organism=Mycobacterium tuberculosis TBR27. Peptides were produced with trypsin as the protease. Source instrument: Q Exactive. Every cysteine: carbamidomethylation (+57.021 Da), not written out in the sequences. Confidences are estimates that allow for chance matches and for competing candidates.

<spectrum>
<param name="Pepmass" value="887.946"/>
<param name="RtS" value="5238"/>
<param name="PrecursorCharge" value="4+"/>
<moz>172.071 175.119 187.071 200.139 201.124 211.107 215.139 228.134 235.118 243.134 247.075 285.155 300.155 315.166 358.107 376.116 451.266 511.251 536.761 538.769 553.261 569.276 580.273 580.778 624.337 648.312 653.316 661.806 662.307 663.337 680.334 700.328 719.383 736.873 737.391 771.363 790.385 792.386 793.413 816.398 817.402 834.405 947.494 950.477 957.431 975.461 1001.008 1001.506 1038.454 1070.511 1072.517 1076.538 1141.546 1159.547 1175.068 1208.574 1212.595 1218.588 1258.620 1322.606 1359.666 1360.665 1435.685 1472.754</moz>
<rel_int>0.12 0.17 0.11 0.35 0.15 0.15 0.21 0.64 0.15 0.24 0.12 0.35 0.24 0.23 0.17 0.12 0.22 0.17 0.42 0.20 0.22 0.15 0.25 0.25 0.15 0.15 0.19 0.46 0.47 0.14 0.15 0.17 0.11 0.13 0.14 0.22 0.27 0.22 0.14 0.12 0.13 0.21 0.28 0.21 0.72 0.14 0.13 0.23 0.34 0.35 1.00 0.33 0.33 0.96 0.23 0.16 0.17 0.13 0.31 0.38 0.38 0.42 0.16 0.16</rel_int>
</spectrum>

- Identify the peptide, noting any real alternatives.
  * NGLPHESVLEMDILTGAGELLTVSPGQHSDLYR | very high, 99%

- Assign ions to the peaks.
  172.071 (b2), 175.119 (y1), 187.071 (internal-GE), 201.124 (internal-TV), 215.139 (internal-LT), 235.118 (internal-PH), 243.134 (internal-LE), 247.075 (internal-MD), 285.155 (b3), 300.155 (internal-GEL), 358.107 (internal-EMD-H2O), 376.116 (internal-EMD), 451.266 (y3), 536.761 (y9²⁺), 538.769 (b10²⁺), 580.273 (y10²⁺), 580.778 (y10²⁺ M+1), 648.312 (b6), 653.316 (y5), 661.806 (b12²⁺), 662.307 (b12²⁺ M+1), 663.337 (internal-PHESVL), 680.334 (y12²⁺), 736.873 (y13²⁺), 790.385 (y6), 793.413 (y14²⁺), 816.398 (b8-H2O), 817.402 (b8-H2O M+1), 834.405 (b8), 947.494 (b9), 950.477 (y18²⁺), 975.461 (y8), 1001.008 (y19²⁺), 1001.506 (y19²⁺ M+1), 1072.517 (y9), 1076.538 (b10), 1141.546 (y10-H2O), 1159.547 (y10), 1258.620 (y11), 1322.606 (b12), 1359.666 (y12), 1360.665 (y12 M+1), 1435.685 (b13), 1472.754 (y13)

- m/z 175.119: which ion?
  The ion y1 accounts for m/z 175.119: the last residue (R), charge 1+.